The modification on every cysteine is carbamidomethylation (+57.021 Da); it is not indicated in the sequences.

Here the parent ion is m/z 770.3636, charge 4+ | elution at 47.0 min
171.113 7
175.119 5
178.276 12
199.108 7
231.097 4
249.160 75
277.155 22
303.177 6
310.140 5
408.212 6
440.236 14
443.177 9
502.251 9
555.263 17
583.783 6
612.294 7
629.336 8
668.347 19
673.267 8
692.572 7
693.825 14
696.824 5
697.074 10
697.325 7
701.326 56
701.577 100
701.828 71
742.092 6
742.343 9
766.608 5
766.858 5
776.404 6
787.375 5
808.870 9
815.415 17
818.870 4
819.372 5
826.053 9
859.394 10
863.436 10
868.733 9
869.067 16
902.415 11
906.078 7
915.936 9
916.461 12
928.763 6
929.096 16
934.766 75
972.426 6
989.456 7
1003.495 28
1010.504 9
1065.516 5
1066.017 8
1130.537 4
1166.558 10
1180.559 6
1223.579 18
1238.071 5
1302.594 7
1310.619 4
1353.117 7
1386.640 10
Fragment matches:
| m/z | ion |
|---|---|
| 171.113 | int(PT-CO) |
| 175.119 | y1 |
| 199.108 | int(PT) |
| 231.097 | int(TE) |
| 249.160 | a2 |
| 277.155 | b2 |
| 303.177 | y2 |
| 408.212 | y6(2+) |
| 440.236 | y3 |
| 443.177 | int(PTED) |
| 502.251 | y8(2+) |
| 555.263 | y4 |
| 583.783 | y9(2+) |
| 612.294 | y10(2+) |
| 668.347 | y5 |
| 673.267 | int(PTEDTE) |
| 693.825 | y11(2+) |
| 701.326 | y24(4+) |
| 701.577 | y24(4+) 13C |
| 701.828 | y24(4+) 13C2 |
| 742.092 | y25(4+) |
| 742.343 | y25(4+) 13C |
| 787.375 | y20(3+) |
| 808.870 | y13(2+) |
| 815.415 | y6 |
| 859.394 | y14(2+) |
| 868.733 | y22(3+) |
| 869.067 | y22(3+) 13C |
| 902.415 | y23(3+) |
| 915.936 | y15(2+) |
| 916.461 | y7 |
| 934.766 | y24(3+) |
| 1003.495 | y8 |
| 1065.516 | y18(2+) |
| 1066.017 | y18(2+) 13C |
| 1166.558 | y9 |
| 1180.559 | y20(2+) |
| 1223.579 | y10 |
| 1238.071 | y21(2+) |
| 1302.594 | y22(2+) |
| 1353.117 | y23(2+) |
| 1386.640 | y11 |
Proposed peptides:
  IYPTEDTEGNKLTTEYGYSTFIDHQR (confident)
Formula: C136H200N34O48 | Theoretical neutral mass: 3077.4254 Da | Precursor mass error: -0.0 ppm | Intensity explained: 83% | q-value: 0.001 | Protein: DNA replication licensing factor MCM3 (MCM3, P24279) | Neutral mass: 3077.425 Da | Cleavage: one end was not made by the enzyme

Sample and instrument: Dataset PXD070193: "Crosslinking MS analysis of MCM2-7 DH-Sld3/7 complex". The specimen is from Saccharomyces cerevisiae. Crosslinking mass spectrometry was used to check the 3D organisation of the phosphorylated MCM2-7 double hexamer bound to Sld3-Sld7, especially the flexible Sld3/7 regions, in support of cryo-EM models. A single BS3-crosslinked preparation was digested and fractionated by size exclusion chromatography, and each fraction was analysed by LC-MS/MS, with some fractions injected twice. BS3-crosslinked complex, glycerol gradient purified, acetone precipitated, reduced, alkylated, LysC/trypsin digested, C18 StageTip desalted, Superdex 30 SEC fractionated; nanoLC-MS/MS on Orbitrap Fusion Lumos. Conditions of this sample: run type: fraction series; material: purified MCM2-7 double hexamer-Sld3/Sld7 protein complex; treatment: BS3 crosslinking; dose: 5 mM BS3; extract: tryptic peptides, size exclusion enriched crosslinked peptides; fraction: SEC fraction 8. The peptides result from digestion with trypsin. Instrument used: Orbitrap Fusion Lumos.